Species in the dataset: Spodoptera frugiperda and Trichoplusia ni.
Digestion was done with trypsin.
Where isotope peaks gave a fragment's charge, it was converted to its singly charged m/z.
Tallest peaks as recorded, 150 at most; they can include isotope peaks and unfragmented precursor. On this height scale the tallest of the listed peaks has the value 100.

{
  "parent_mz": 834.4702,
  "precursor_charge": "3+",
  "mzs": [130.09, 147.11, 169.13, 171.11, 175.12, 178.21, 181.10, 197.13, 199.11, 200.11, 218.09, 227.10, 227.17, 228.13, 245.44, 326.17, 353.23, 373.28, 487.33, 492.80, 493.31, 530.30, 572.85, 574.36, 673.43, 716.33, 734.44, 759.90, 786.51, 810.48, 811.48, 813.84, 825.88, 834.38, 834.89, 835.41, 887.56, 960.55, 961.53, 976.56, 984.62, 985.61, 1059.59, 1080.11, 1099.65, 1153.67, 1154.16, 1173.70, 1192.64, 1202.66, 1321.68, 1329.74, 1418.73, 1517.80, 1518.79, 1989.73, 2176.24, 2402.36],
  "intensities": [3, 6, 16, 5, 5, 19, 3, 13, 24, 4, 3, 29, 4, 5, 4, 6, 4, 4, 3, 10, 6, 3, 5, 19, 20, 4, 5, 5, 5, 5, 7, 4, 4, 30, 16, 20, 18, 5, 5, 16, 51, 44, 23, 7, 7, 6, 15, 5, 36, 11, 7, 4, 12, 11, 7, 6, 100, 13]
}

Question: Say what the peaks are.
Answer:
y1: 147.11
y3: 373.28
y4: 487.33
y5: 574.36
y6: 673.43
y7: 786.51
y8: 887.56
y9: 984.62
y9^2+: 492.80
y10: 1099.65
y12: 1329.74
y20: 2176.24
y22: 2402.36
b2: 197.13
b3: 326.17
b10: 1059.59
b10^2+: 530.30
b14: 1517.80
y1-17: 130.09
y20-17^2+: 1080.11
a2: 169.13
GI internal: 171.11
PT-18 internal: 181.10
PT internal: 199.11
PE internal: 227.10
IN internal: 228.13
PVR internal: 353.23
PT internal isotope: 200.11

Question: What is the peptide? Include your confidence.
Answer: {"VPEPVRPINGIETDPTLVSNLLK": "99%"}

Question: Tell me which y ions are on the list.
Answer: y1, y3, y4, y5, y6, y7, y8, y9, y10, y12, y20 and y22.

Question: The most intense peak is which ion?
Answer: m/z 2176.24, ion y20, the last 20 residues (PVRPINGIETDPTLVSNLLK), charge 1+.